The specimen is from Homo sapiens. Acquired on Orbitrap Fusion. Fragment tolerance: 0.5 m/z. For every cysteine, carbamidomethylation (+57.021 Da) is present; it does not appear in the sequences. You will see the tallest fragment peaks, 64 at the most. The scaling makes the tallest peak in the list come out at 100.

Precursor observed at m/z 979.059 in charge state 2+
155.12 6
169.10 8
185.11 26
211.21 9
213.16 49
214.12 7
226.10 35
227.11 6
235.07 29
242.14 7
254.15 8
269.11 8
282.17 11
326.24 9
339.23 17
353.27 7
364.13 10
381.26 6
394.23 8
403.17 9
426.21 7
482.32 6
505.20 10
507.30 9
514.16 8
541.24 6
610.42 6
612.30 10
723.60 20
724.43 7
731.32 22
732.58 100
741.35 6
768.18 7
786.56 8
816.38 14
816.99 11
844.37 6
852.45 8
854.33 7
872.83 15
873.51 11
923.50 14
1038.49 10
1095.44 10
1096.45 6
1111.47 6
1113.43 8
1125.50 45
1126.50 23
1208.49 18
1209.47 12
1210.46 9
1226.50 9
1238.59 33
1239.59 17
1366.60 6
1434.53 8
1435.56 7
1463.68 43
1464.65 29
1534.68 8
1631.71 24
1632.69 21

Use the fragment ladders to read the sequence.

For precursor m/z 979.059 and charge 2+: neutral mass 1956.103 Da.

From the C-terminus, the y series, with water plus one proton (19.018) as its origin:
y? 155.12: +136.10 = residues not identified by this step
y? 254.15: +99.03 = V
y? 353.27: +99.12 = V
y? 482.32: +129.05 = E
y? 610.42: +128.10 = K/Q
y? 852.45: +242.03 = a gap that could be E + L/I, or K/Q + N
y? 923.50: +71.05 = A
y? 1038.49: +114.99 = D
y? 1125.50: +87.01 = S
y? 1238.59: +113.09 = L/I
y? 1366.60: +128.01 = K/Q
y? 1463.68: +97.08 = P
y? 1534.68: +71.00 = A
y? 1631.71: +97.03 = P
From the last y ion to the intact peptide (MH+): 325.40 = residues not identified by this step

Beginning at a proton (1.007), read the b ions from the N-terminus:
b2 213.16: +212.15 = a gap that could be D + P, or L/I + V
b3 326.24: +113.08 = L/I

That gives [212.15 Da]LPAP(K/Q)LSDA[242.03 Da](K/Q)EVV[136.10 Da]; these steps do not settle the rest. L stands for leucine or isoleucine, which have the same mass.

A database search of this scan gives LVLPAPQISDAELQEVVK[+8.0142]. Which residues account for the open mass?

LV weighs 212.152, for the gap of 212.15.
EL weighs 242.127, for the gap of 242.03.
K[+8.0142] weighs 136.109, for the gap of 136.10.
The peptide's calculated mass is 1956.102 Da.

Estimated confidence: very high, 99%
Explained peaks:
732.58,y13++
213.16,b2+
1125.50,y10+
1463.68,y13+
1238.59,y11+
1464.65,y13+ 13C
185.11,a2+
1631.71,y15+
1126.50,y10+ 13C
1632.69,y15+ 13C
1239.59,y11+ 13C
872.83,y16++
816.38,y15++
923.50,y8+
1038.49,y9+
326.24,b3+
254.15,y2+
1534.68,y14+
852.45,y7+
353.27,y3+
1366.60,y12+
610.42,y5+
482.32,y4+
155.12,y1+